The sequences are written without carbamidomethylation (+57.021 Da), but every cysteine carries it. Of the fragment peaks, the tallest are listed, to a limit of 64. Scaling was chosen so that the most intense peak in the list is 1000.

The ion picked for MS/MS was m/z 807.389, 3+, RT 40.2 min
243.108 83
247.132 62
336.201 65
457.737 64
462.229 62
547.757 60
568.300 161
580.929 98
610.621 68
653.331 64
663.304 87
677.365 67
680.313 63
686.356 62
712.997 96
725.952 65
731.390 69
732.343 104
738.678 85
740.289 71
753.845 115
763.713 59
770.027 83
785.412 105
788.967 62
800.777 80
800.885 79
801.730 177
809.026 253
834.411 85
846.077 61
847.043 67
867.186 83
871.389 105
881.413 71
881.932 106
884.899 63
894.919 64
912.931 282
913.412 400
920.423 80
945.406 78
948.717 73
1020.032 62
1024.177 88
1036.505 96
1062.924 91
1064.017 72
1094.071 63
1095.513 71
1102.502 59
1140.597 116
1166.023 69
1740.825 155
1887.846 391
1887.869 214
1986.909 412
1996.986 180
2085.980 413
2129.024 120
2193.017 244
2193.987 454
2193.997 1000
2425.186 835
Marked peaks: 920.423 = y8 | 753.845 = y13++ | 884.899 = y15++ +FD | 913.412 = y16++ +G | 2193.997 = y20 | 881.413 = y16-CH4SO++ | 801.730 = precursor-NH3+++
Best match: LLGPDVGFDSIN[+0.9840]DRPM[+15.9949]AEELSK
Match probability: 0.50
Competing matches: something else, probability 0.50
Precursor neutral mass: 2419.145 Da

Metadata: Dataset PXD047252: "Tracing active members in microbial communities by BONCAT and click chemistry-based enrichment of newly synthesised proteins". Species in the dataset: Saccharomyces cerevisiae and Escherichia coli str. K-12 substr. W3110. Sample details: extract: newly synthesised protein eluate (amino acid-blocked streptavidin beads). Digested with trypsin. What were the spectra measured on? Bruker Daltonics timsTOF series.